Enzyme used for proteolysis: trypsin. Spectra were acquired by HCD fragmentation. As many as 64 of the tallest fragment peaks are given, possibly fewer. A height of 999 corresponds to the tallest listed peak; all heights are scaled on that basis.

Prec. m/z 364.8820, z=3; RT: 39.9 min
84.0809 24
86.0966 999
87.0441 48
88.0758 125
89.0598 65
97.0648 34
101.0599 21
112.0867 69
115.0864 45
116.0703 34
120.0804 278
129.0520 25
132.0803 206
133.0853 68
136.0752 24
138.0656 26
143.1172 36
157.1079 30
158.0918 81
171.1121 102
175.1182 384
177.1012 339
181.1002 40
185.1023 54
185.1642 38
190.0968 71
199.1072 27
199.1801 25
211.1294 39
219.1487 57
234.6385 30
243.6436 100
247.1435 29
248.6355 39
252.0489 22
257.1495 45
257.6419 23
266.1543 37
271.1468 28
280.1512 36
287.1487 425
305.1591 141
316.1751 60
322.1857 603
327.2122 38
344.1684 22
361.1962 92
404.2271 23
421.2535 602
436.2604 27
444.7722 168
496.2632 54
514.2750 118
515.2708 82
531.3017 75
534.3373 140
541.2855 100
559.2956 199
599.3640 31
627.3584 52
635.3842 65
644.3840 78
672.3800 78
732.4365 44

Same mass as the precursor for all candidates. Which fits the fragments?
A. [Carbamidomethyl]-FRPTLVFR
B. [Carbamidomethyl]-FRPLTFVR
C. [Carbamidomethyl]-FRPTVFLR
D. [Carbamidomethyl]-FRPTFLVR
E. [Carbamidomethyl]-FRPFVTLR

It is A, [Carbamidomethyl]-FRPTLVFR. Ion matches (b and y): 13 for A, 9 for B, 9 for C, 9 for D and 6 for E.

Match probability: 90%
Labelled peaks: 86.0966 (imm. L/I) | 112.0867 (imm. R-NH3) | 120.0804 (imm. F) | 157.1079 (y1-H2O) | 158.0918 (y1-NH3) | 171.1121 (int PT-CO) | 175.1182 (y1) | 177.1012 (a1) | 181.1002 (b2²⁺) | 199.1072 (int PT) | 211.1294 (y3²⁺) | 219.1487 (int VF-CO) | 247.1435 (int VF) | 271.1468 (b4-H2O²⁺) | 280.1512 (b4²⁺) | 305.1591 (y2-NH3) | 322.1857 (y2) | 344.1684 (b2-NH3) | 361.1962 (b2) | 404.2271 (y3-NH3) | 421.2535 (y3) | 436.2604 (y7-NH3²⁺) | 444.7722 (y7²⁺) | 531.3017 (a4) | 534.3373 (y4) | 541.2855 (b4-H2O) | 559.2956 (b4) | 635.3842 (y5) | 644.3840 (a5) | 672.3800 (b5) | 732.4365 (y6)